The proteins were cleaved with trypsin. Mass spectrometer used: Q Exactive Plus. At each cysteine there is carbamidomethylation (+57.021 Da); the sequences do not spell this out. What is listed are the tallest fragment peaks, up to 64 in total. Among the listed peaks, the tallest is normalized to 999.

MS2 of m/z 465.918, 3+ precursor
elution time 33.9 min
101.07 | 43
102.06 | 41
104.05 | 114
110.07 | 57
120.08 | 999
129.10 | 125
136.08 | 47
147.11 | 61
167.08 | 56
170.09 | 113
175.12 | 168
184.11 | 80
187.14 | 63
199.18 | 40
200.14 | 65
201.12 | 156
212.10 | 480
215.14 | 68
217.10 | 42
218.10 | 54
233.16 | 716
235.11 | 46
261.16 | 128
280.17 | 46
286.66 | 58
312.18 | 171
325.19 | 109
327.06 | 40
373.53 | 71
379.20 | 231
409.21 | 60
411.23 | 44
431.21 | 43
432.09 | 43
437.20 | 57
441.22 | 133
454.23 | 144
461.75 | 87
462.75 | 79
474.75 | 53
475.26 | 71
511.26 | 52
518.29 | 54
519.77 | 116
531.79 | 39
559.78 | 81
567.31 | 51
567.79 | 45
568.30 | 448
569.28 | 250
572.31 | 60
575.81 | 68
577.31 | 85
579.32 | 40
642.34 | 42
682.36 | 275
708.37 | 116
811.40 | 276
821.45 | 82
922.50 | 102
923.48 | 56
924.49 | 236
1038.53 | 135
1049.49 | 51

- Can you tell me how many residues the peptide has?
  Number of residues: 11.

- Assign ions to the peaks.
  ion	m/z
y1 +R	175.12
y2 +H	312.18
y3 +E	441.22
y4 +Q	569.28
y5 +I	682.36
y6 +E	811.40
y7 +L	924.49
y7++	462.75
y8 +N	1038.53
y8++	519.77
y9++ +P	568.30
y9+++	379.20
b2 +LF	261.16
y8-NH3++	511.26
y9-NH3++	559.78
a2	233.16
int. PN-CO	184.11
int. PN	212.10
int. PNL	325.19
int. PNLE	454.23
int. PNLEI	567.31
imm. Q	101.07
imm. E	102.06
imm. H	110.07
imm. F	120.08

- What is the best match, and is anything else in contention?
  LFPNLEIQEHR (confidence 99%)